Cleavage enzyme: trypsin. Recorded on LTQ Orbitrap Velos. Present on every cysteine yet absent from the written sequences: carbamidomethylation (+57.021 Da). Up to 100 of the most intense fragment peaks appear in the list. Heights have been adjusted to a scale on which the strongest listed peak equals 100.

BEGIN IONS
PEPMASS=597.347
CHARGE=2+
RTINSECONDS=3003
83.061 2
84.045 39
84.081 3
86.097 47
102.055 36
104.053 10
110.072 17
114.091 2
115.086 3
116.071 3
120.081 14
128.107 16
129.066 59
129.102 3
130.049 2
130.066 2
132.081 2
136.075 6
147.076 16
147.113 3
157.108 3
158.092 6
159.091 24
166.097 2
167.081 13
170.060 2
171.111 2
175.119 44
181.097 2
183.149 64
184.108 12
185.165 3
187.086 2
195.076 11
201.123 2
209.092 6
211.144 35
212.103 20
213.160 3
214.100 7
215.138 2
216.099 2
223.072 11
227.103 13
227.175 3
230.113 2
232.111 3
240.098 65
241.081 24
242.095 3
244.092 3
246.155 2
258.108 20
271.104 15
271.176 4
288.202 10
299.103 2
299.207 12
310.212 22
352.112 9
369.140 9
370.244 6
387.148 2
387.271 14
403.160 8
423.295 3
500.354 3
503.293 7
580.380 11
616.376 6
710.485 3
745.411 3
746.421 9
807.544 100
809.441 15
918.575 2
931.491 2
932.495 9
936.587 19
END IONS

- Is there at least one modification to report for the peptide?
  Modifications to report: none.

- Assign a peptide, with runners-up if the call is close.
  EQEPIPIVLR - confident, 99%

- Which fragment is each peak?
  immonium E-H2O (84.05), immonium L/I (86.10), a1 (102.06), y1-H2O (157.11), y1-NH3 (158.09), y1 (175.12), int(PI-CO) (183.15), int(IV-CO) (185.17), int(EP-H2O) (209.09), int(PI) (211.14), int(IV) (213.16), int(EP) (227.10), a2 (230.11), b2-H2O (240.10), b2-NH3 (241.08), b2 (258.11), y2-NH3 (271.18), y2 (288.20), y5++ (299.21), int(PIV) (310.21), b3-H2O (369.14), y3-NH3 (370.24), b3 (387.15), y3 (387.27), int(IPIV) (423.30), y4 (500.35), y5-NH3 (580.38), y6 (710.49), y7 (807.54), y8-H2O (918.58), y8 (936.59)

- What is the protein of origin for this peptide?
  Rho GTPase-activating protein 1 (ARHGAP1, Q07960), residues 255 to 264.